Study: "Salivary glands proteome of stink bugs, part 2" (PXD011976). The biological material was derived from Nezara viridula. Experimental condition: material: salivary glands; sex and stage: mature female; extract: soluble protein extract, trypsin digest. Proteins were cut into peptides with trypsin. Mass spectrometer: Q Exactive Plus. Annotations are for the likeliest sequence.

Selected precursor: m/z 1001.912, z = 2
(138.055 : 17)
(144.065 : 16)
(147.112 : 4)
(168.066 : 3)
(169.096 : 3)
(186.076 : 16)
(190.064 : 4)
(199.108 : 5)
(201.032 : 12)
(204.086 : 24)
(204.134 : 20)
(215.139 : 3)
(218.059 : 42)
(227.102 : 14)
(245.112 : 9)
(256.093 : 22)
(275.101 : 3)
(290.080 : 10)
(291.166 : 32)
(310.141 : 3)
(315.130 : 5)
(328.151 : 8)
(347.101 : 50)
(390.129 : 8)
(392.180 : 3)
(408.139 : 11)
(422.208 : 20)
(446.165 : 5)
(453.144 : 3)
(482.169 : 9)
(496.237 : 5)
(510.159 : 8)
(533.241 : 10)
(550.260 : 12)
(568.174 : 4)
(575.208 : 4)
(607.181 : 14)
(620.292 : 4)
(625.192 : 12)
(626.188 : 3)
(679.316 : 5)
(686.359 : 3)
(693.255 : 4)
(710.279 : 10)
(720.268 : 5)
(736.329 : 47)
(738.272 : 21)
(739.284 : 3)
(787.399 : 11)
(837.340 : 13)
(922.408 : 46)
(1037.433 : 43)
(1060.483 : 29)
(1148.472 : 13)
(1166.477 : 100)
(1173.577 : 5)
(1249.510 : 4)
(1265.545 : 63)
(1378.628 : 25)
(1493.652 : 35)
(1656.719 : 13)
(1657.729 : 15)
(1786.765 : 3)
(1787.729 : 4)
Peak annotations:
- 147.112: y1 +K
- 204.134: y2 +G
- 291.166: y3 +S
- 422.208: y4 +M
- 550.260: y5 +Q
- 736.329: y7 +GE
- 922.408: y8 +W
- 1037.433: y9 +D
- 1166.477: y10 +E
- 1265.545: y11 +V
- 1378.628: y12 +L
- 1493.652: y13 +D
- 1656.719: y14 +Y
- 218.059: b2 +GC(+57.02)
- 347.101: b3 +E
- 510.159: b4 +Y
- 625.192: b5 +D
- 738.272: b6 +L
- 837.340: b7 +V
- 533.241: y5-NH3
- 1148.472: y10-H2O
- 607.181: b5-H2O
- 720.268: b6-H2O
- 190.064: a2
- 482.169: a4
- 710.279: a6
- 290.080: internal-C(+57.02)E
- 315.130: internal-GEQ
- 390.129: internal-EYD-H2O
- 392.180: internal-YDL
- 408.139: internal-EYD
- 453.144: internal-C(+57.02)EY
- 568.174: internal-C(+57.02)EYD
- 1657.729: y14 M+1
Rank 1: GC(+57.02)EYDLVEDWGEQMSGK (confident, 99%)
PTMs: carbamidomethylation on C2; Elemental formula: C84H123N21O32S2; Explained intensity: 74%; Bond coverage: 14 of 16